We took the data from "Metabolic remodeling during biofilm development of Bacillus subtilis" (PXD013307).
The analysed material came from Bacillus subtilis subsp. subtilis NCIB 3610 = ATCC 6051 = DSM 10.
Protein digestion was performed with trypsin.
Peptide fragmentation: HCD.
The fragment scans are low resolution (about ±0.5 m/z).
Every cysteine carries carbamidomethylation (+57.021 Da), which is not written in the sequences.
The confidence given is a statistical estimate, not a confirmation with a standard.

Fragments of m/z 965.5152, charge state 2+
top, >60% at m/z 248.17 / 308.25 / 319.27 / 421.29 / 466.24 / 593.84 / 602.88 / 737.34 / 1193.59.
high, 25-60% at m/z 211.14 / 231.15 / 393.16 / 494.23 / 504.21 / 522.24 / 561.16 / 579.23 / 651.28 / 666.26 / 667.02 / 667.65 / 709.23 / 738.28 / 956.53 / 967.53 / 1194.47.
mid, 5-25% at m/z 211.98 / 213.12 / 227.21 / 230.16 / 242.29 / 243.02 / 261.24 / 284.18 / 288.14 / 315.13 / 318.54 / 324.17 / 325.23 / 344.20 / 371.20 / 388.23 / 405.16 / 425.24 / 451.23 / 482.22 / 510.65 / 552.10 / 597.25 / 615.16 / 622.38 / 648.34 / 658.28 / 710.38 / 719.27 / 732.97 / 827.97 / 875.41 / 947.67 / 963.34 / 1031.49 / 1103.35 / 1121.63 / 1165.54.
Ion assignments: 248.17: y2, 319.27: y3, 466.24: y4, 967.53: y9, 1193.59: y11, 597.25: y11^2+, 308.25: b3, 421.29: b4, 522.24: b5, 666.26: b7, 737.34: b8, 963.34: b10, 1121.63: b12, 230.16: y2-H2O, 231.15: y2-NH3, 504.21: b5-H2O, 648.34: b7-H2O, 719.27: b8-H2O, 494.23: a5, 579.23: y5 or b6, 956.53: precursor-H2O^2+, 738.28: b8 isotope, 1194.47: y11 isotope
First choice: PPILTGSAPEGTTELFATK
Conf.: 99%
Modified residues: none | Elemental formula: C87H140N20O29 | Precursor error: +3.3 ppm | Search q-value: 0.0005 | From protein: Asparagine--tRNA ligase (asnS, P39772) | Location: 154-172 | Observed mass: 1929.016 Da | Termini: one end was not made by the enzyme | Order not fixed by the main ion series: P1-I3, G6-S7, P9-E10, G11-T12, T13-L15, T18-K19